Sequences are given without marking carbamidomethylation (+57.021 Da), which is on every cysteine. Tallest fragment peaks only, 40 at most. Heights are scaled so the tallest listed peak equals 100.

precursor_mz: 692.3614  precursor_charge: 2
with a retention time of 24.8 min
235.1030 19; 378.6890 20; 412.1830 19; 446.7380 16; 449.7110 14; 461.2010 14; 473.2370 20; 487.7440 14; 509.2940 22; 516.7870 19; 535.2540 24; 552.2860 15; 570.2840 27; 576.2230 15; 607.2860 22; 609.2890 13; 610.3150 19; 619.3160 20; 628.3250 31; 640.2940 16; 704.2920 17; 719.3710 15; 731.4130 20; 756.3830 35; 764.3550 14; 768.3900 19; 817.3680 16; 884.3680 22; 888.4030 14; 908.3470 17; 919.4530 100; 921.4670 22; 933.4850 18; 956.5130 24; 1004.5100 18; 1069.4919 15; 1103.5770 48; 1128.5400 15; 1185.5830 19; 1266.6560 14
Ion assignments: {"552.2860": "b(10)++", "610.3150": "b(6)-H2O+", "628.3250": "b(6)+", "756.3830": "b(7)+", "919.4530": "b(8)+", "1103.5770": "b(10)+", "1128.5400": "y(9)+", "1185.5830": "y(10)+", "1266.6560": "b(11)+"}
First choice: VVGEKDQYIAYV
Conf.: 0.99
Mods: none
Molecular formula: C64H98N14O20
Explained intensity: 34%
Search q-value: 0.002
Precursor neutral mass: 1382.708 Da
Termini: one end was not made by the enzyme
Order taken from the database: E4-D6, I9-A10

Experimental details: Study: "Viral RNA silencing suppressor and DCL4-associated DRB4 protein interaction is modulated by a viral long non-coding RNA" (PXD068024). The sample originates from Nicotiana benthamiana. The study searches for host protein partners of the beet necrotic yellow vein virus silencing suppressor p14 in Nicotiana benthamiana leaves. Partners were captured by anti-Flag immunoprecipitation of transiently expressed Flag-p14 (against untagged p14) and by TurboID proximity labelling of TurboID-EYFP-p14 (against TurboID-EYFP), three biological replicates per construct, followed by LC-MS/MS. Sample conditions: material: leaf; treatment: TurboID-EYFP-p14 (bait); extract: streptavidin enrichment of biotinylated proteins; dose: 200 µM biotin; time: 40 h post-infiltration plus 6 h biotin; method: timsTOF Pro 2, DDA. Protein cleavage by trypsin.